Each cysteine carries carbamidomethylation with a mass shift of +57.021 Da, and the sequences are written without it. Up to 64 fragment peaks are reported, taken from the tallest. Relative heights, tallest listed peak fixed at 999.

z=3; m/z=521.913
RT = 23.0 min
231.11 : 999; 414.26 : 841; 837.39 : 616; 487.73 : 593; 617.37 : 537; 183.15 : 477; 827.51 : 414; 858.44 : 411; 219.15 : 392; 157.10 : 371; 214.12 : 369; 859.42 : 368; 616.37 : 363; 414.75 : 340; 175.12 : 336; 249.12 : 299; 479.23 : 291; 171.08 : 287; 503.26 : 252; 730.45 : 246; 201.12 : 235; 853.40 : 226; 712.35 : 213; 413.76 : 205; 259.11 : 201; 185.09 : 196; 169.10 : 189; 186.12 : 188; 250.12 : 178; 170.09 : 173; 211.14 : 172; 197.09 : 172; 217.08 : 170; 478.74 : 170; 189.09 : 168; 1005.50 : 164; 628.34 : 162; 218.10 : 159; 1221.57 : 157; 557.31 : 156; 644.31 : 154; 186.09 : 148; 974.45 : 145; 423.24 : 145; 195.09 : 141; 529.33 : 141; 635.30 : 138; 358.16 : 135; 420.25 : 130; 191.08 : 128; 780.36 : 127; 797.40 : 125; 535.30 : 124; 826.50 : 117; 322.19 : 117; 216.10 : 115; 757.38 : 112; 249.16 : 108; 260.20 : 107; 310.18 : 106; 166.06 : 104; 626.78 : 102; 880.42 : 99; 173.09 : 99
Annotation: 175.12 [y1], 322.19 [y2], 423.24 [y3], 780.36 [y6], 837.39 [y7], 974.45 [y8], 487.73 [y8(2+)], 644.31 [y11(2+)], 635.30 [y11-H2O(2+)], 259.11 [b2-H2O], 249.12 [a2]
Putative peptide: EFEALHGNENTFR
Chance of being right: 0.99
PTMs: none
Molecular formula: C68H98N20O23
Calculated mass: 1562.7114 Da
Share of listed intensity explained: 19%
Bond coverage: 7 of 12
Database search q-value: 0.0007

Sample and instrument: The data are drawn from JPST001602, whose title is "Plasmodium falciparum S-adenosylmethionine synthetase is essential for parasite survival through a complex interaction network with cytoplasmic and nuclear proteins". The digestion used trypsin. Fragmentation used: HCD.